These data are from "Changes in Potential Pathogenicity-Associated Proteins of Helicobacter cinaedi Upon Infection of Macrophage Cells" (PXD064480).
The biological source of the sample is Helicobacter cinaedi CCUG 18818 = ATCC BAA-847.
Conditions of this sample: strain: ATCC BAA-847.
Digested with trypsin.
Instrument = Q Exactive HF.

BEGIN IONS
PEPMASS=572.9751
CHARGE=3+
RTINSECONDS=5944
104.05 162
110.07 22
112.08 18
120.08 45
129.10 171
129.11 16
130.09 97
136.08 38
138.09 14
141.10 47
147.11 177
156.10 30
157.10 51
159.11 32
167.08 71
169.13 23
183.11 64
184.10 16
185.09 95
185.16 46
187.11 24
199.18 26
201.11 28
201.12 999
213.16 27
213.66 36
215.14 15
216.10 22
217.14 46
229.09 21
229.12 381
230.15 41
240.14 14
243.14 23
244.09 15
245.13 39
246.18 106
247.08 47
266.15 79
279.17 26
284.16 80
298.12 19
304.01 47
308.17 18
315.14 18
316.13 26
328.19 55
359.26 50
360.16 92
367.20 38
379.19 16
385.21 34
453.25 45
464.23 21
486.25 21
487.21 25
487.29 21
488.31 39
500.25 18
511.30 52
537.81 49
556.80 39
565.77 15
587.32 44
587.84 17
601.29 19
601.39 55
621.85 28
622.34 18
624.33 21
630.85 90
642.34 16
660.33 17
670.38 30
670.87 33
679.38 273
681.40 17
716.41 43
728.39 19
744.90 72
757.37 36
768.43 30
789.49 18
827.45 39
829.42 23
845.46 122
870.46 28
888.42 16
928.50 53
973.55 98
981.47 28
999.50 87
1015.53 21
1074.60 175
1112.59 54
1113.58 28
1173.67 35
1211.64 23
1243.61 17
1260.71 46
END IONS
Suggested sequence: DLMPSVTKEDIELVK
Probability correct: 0.99
Lower-ranked matches: -
Mass error: +1.1 ppm; Backbone bonds with an ion: 13 of 14; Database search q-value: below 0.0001; Protein's organism: Helicobacter cinaedi; Observed mass: 1715.903 Da; Residues whose order the peaks leave open: D1-L2
Annotation: 201.12 -> a2, 229.12 -> b2, 679.38 -> y12^2, 147.11 -> y1, 1074.60 -> y9, 129.10 -> y1-18, 104.05 -> imm M, 845.46 -> y7, 246.18 -> y2, 973.55 -> y8, 130.09 -> y1-17, 185.09 -> int. PS, 360.16 -> b3, 630.85 -> y11^2, 284.16 -> int. PSV, 266.15 -> int. PSV-18, 744.90 -> y13^2, 167.08 -> int. PS-18, 601.39 -> y5, 157.10 -> int. PS-28, 359.26 -> y3, 537.81 -> y9^2, 217.14 -> int. LM-28, 1260.71 -> y11, 185.16 -> int. LV-28, 453.25 -> y12^3, 716.41 -> y6, 230.15 -> int. TK, 827.45 -> y7-18, 245.13 -> int. LM, 488.31 -> y4, 1173.67 -> y10, 385.21 -> int. PSVT, 670.87 -> y12-17^2, 159.11 -> int. SV-28, 670.38 -> y12-18^2, 621.85 -> y11-18^2, 213.16 -> int. LV, 316.13 -> int. MPS, 487.21 -> int. EDIE, 187.11 -> int. SV, 243.14 -> int. IE, 487.29 -> y8^2, 486.25 -> int. KEDI, 298.12 -> int. MPS-18, 622.34 -> y11-17^2, 215.14 -> int. IE-28